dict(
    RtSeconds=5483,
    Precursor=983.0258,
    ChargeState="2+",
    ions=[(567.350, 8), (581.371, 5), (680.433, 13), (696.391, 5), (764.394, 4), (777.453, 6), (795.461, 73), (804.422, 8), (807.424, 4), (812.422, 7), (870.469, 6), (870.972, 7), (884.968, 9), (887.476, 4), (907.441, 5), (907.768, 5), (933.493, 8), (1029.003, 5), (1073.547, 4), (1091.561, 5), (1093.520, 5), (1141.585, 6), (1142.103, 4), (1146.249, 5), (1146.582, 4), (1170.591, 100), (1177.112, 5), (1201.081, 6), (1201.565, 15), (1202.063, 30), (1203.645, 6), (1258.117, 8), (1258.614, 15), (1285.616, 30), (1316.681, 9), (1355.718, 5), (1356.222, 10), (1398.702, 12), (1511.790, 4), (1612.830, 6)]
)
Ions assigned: 567.350 is b6; 680.433 is b7; 777.453 is b8-H2O; 795.461 is b8; 884.968 is y16++; 887.476 is y7; 933.493 is y17++; 1073.547 is y9; 1170.591 is y10; 1285.616 is y11; 1398.702 is y12; 1511.790 is y13; 1612.830 is y14
Leading candidate: VPGVTLIDPGQ[Deamidated]VYEALHR
Estimated confidence: good
Chemical formula: C89H141N23O27; Monoisotopic mass: 1964.0367 Da; Bond coverage: 9 of 17

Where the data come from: Digestion protease: trypsin. Mass spectrometer LTQ Orbitrap Velos, fragmentation CID.